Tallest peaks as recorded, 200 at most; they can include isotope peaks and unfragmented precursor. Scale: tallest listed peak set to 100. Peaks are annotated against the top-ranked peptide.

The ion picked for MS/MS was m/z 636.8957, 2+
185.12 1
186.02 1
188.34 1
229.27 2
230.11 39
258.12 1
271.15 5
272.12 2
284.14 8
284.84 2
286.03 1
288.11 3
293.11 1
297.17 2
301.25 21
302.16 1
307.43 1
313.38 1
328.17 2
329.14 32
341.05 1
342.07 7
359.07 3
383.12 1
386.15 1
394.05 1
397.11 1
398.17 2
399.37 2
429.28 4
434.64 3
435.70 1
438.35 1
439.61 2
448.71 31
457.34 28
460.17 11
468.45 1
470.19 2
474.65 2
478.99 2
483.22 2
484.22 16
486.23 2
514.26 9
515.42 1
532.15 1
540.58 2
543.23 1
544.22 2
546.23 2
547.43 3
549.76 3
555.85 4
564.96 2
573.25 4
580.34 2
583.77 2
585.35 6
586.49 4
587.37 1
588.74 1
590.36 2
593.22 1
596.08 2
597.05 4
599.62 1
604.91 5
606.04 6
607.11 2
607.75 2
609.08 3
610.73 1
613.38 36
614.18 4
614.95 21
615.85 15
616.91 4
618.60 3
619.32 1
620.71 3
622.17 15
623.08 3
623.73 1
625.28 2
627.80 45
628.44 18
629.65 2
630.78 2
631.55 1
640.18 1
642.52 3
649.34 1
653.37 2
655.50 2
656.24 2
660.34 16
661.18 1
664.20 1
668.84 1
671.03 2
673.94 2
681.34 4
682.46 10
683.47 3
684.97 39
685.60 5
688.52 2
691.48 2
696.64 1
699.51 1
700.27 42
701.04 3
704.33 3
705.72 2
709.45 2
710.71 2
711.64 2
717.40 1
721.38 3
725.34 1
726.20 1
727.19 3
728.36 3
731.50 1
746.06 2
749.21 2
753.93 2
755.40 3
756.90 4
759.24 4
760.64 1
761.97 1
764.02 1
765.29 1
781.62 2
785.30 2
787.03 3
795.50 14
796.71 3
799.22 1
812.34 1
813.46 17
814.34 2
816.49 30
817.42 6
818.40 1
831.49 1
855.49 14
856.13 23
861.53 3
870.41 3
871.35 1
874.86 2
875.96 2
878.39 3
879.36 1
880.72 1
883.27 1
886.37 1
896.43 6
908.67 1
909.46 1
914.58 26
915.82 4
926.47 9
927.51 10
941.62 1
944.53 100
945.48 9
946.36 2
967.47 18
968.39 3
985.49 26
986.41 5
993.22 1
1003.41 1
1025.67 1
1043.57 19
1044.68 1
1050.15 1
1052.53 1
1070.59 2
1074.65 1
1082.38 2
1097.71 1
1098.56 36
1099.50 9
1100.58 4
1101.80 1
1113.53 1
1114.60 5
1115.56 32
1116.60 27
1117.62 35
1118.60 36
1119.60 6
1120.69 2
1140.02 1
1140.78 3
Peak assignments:
  288.11 y(2)
  359.07 y(3)
  460.17 y(4)
  573.25 y(5)
  660.34 y(6)
  816.49 y(8)
  944.53 y(9)
  329.14 b(1)
  457.34 b(2)
  514.26 b(3)
  613.38 b(4)
  700.27 b(5)
  813.46 b(6)
  914.58 b(7)
  985.49 b(8)
  1098.56 b(9)
  271.15 y(2)-NH3
  926.47 y(9)-H2O
  927.51 y(9)-NH3
  682.46 b(5)-H2O
  795.50 b(6)-H2O
  896.43 b(7)-H2O
  967.47 b(8)-H2O
  301.25 a(1)
  429.28 a(2)
  486.23 a(3)
  585.35 a(4)
  627.80 precursor-H2O++
  515.42 b(3) 13C
  614.18 b(4) 13C
  661.18 y(6) 13C
  814.34 b(6) 13C
  817.42 y(8) 13C
  945.48 y(9) 13C
  986.41 b(8) 13C
  1099.50 b(9) 13C
Putative peptide: (tmt)-VQGVSLTALR [secure]
Mods: a TMT 6/10/11-plex tag on the N-terminus; Chemical formula: C53[13C]4H102N15[15N]O16; Theoretical neutral mass: 1271.7764 Da; Intensity explained: 47%; Bond coverage: 9 of 9; Taxon: Homo sapiens; Measured neutral mass: 1271.777 Da; Residues whose order the peaks leave open: none

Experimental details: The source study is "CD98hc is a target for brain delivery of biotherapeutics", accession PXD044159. The biological source of the sample is Homo sapiens. Protease used: trypsin. The measurements used Orbitrap Fusion as the mass spectrometer and CID for fragmentation. Fragments were measured at unit resolution, so match them within 0.5 m/z.